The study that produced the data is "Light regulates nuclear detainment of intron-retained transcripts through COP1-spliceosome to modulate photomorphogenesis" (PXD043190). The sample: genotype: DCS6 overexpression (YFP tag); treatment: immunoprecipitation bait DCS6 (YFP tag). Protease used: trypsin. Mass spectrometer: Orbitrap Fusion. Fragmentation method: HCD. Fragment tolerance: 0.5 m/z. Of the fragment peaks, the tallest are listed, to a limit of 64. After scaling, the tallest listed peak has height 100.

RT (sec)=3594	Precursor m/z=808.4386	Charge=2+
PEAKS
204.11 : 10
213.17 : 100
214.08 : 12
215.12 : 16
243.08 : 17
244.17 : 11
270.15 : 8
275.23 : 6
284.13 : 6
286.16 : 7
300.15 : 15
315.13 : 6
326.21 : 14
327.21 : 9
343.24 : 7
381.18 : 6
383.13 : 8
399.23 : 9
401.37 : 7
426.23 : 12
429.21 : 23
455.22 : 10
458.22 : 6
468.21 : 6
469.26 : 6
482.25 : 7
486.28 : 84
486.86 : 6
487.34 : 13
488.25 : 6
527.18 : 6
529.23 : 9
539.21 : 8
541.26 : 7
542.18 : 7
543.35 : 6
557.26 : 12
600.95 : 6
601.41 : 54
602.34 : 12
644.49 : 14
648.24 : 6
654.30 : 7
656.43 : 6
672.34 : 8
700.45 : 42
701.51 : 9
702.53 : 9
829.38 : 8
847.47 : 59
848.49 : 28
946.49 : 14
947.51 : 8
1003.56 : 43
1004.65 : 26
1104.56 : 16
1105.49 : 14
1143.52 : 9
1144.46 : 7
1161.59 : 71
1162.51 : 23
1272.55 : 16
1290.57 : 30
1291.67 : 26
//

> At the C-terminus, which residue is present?
Lysine, K.

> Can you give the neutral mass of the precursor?
It is 1614.863 Da, since (m/z − 1.00728) × 2 gives that value.

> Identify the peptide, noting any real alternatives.
IVIEGTGVFVDGPGAGK [very high, 99%]

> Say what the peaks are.
  213.17 b2+
  486.28 y6+
  1161.59 y13+
  847.47 y9+
  601.41 y7+
  1003.56 y11+
  700.45 y8+
  1290.57 y14+
  848.49 y9+ iso1
  1004.65 y11+ iso1
  1291.67 y14+ iso1
  429.21 y5+
  1162.51 y13+ iso1
  1272.55 y14-H2O+
  1104.56 y12+
  326.21 b3+
  946.49 y10+
  602.34 y7+ iso1
  204.11 y2+
  455.22 b4+
  701.51 y8+ iso1
  1143.52 y13-H2O+
  947.51 y10+ iso1
  829.38 y9-H2O+
  1144.46 y13-H2O+ iso1
  315.13 y4-NH3+
  468.21 y6-H2O+
  275.23 y3+

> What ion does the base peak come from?
For m/z 213.17, the assignment is b2+: the first 2 residues (IV), charge 1+.

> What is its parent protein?
Glyceraldehyde-3-phosphate dehydrogenase GAPB, chloroplastic (GAPB, P25857), residues 174 to 190; number of other genes with the same peptide: 2.

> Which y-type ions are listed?
y2, y3, y5, y6, y7, y8, y9, y10, y11, y12, y13 and y14.

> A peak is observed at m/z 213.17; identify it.
The peak at m/z 213.17 is b2+: the first 2 residues (IV), charge 1+.